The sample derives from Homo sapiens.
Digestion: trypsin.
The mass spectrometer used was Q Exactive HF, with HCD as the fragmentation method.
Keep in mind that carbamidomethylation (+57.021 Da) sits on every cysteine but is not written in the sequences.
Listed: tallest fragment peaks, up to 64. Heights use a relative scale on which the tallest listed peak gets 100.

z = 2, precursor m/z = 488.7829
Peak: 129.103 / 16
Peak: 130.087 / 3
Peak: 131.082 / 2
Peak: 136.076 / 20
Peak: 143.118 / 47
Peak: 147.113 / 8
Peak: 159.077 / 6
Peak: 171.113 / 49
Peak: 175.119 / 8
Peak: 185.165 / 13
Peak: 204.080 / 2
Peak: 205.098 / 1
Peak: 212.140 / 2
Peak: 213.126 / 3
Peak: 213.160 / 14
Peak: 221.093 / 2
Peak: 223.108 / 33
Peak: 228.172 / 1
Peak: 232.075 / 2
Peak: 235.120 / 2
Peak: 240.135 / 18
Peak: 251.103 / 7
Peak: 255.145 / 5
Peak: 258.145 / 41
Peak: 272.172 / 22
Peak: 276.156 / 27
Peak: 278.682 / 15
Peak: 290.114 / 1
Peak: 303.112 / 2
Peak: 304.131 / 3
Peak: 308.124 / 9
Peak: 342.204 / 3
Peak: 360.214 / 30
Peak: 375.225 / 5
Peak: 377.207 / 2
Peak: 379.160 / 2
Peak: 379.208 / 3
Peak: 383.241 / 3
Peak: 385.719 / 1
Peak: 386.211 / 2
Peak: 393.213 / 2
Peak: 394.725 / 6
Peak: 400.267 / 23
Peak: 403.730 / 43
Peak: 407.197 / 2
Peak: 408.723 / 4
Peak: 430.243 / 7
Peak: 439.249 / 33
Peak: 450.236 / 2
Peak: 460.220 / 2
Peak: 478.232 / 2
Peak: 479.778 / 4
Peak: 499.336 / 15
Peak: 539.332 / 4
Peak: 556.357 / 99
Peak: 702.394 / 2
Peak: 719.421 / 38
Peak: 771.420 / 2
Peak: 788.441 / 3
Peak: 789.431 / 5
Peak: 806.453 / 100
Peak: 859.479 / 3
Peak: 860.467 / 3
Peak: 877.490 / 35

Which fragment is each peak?
131.082 [internal-AS-28]; 136.076 [Imm-Y]; 143.118 [a2]; 159.077 [internal-AS]; 171.113 [b2]; 175.119 [y1]; 221.093 [internal-YG]; 223.108 [internal-SY-28]; 228.172 [internal-VK]; 240.135 [b3-18]; 251.103 [internal-SY]; 255.145 [y2-17]; 258.145 [b3]; 272.172 [y2]; 278.682 [y5^2+]; 290.114 [internal-SYG-18]; 308.124 [internal-SYG]; 360.214 [y6^2+]; 379.160 [internal-ASYG]; 383.241 [y3-17]; 393.213 [b8-17^2+]; 394.725 [y7-18^2+]; 400.267 [y3]; 403.730 [y7^2+]; 430.243 [y8-18^2+]; 439.249 [y8^2+]; 450.236 [a5]; 460.220 [b5-18]; 478.232 [b5]; 479.778 [precursor-18^2+]; 499.336 [y4]; 539.332 [y5-17]; 556.357 [y5]; 702.394 [y6-17]; 719.421 [y6]; 788.441 [y7-18]; 789.431 [y7-17]; 806.453 [y7]; 859.479 [y8-18]; 860.467 [y8-17]; 877.490 [y8]

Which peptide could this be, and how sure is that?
{"VASYGVKPR": 0.99}

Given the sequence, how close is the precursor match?
m/z (calc) = 488.7824; error = +1.1 ppm.